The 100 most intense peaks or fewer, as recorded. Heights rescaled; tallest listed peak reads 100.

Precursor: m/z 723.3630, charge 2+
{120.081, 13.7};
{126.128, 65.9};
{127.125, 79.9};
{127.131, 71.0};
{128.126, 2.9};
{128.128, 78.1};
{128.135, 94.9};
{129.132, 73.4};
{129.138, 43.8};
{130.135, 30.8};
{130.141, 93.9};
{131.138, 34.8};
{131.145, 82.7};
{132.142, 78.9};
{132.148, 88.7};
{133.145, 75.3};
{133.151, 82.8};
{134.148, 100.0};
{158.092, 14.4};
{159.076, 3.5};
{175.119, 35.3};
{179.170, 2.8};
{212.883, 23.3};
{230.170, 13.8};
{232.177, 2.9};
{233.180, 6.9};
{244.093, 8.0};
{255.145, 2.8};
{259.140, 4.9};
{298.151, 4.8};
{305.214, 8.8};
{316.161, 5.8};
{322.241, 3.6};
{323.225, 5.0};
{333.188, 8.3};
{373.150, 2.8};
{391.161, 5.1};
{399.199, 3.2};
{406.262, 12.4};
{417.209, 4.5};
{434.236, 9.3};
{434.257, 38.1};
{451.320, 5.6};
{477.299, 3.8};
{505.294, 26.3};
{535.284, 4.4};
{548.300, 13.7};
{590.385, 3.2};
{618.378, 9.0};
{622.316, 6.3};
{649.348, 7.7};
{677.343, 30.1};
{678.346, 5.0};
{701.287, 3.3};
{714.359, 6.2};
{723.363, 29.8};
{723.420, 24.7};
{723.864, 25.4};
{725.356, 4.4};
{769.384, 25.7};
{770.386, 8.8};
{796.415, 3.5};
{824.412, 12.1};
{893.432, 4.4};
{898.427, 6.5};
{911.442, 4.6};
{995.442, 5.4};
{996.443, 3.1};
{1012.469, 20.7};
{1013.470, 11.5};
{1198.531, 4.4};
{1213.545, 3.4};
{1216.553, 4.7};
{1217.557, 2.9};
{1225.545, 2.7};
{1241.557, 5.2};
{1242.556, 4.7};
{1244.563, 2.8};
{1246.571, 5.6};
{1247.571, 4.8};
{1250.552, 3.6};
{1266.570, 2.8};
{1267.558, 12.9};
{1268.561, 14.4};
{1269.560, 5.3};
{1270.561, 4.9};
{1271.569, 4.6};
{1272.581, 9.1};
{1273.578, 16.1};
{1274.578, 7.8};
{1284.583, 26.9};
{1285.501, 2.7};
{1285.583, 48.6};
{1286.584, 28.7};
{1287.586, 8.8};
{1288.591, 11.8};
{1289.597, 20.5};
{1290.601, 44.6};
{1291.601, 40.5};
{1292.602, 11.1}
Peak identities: 175.119 -> y1 +R | 333.188 -> y3 +GT | 434.236 -> y4 +T | 535.284 -> y5 +T | 622.316 -> y6 +S | 769.384 -> y7 +F | 898.427 -> y8 +E | 1012.469 -> y9 +N | 434.257 -> b1 +[TMTpro]-E | 548.300 -> b2 +N | 677.343 -> b3 +E | 824.412 -> b4 +F | 911.442 -> b5 +S | 158.092 -> y1-NH3 | 259.140 -> y2-NH3 | 316.161 -> y3-NH3 | 417.209 -> y4-NH3 | 995.442 -> y9-NH3 | 893.432 -> b5-H2O | 406.262 -> a1 | 649.348 -> a3 | 796.415 -> a4 | 714.359 -> parent-H2O++ | 723.363 -> parent++ | 373.150 -> internal NEF-H2O | 391.161 -> internal NEF | 120.081 -> imm(F) | 305.214 -> cleaved tag | 126.128 -> reporter ion | 127.125 -> reporter ion | 127.131 -> reporter ion | 128.126 -> reporter ion | 128.128 -> reporter ion | 128.135 -> reporter ion | 129.132 -> reporter ion | 129.138 -> reporter ion | 130.135 -> reporter ion | 130.141 -> reporter ion | 131.138 -> reporter ion | 131.145 -> reporter ion | 132.142 -> reporter ion | 132.148 -> reporter ion | 133.145 -> reporter ion | 133.151 -> reporter ion | 134.148 -> reporter ion | 678.346 -> b3 M+1 | 723.864 -> parent++ M+1 | 770.386 -> y7 M+1 | 996.443 -> y9-NH3 M+1 | 1013.470 -> y9 M+1
ID: [TMTpro]-ENEFSTTGTR
Certainty: confident
Close rivals: -
Molecular formula: C54[13C]7H97N15[15N]2O23 | Precursor mass error: -0.3 ppm | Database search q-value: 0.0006 | Neutral mass: 1444.711 Da

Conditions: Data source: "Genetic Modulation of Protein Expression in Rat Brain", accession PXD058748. Taxon: Rattus norvegicus. Conditions of this sample: material: whole brain. For digestion, trypsin was used. Tandem mass spectra were obtained on Orbitrap Fusion by means of HCD fragmentation.